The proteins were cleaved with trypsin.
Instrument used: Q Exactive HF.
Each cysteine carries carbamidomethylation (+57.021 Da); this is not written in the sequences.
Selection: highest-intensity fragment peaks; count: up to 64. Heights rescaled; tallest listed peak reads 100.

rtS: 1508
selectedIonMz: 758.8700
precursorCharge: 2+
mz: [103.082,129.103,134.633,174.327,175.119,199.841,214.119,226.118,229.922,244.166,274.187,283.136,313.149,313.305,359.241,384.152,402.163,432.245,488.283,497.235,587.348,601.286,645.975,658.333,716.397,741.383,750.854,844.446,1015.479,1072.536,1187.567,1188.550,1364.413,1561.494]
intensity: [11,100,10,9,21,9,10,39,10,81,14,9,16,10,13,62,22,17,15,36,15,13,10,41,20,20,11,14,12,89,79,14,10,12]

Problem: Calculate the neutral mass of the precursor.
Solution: 1515.725 Da = 2 × (m/z − 1.00728).

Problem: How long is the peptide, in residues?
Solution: Peptide length = 14 residues.

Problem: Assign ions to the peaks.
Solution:
* 175.119 = y1 +R
* 359.241 = y3 +IA
* 488.283 = y4 +E
* 587.348 = y5 +V
* 716.397 = y6 +E
* 844.446 = y7 +Q
* 1072.536 = y10 +GGN
* 1187.567 = y11 +D
* 658.333 = y12 2+ +K
* 313.149 = b3-NH3

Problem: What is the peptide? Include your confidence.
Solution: SNKDGGNQEVEIAR
How sure: very high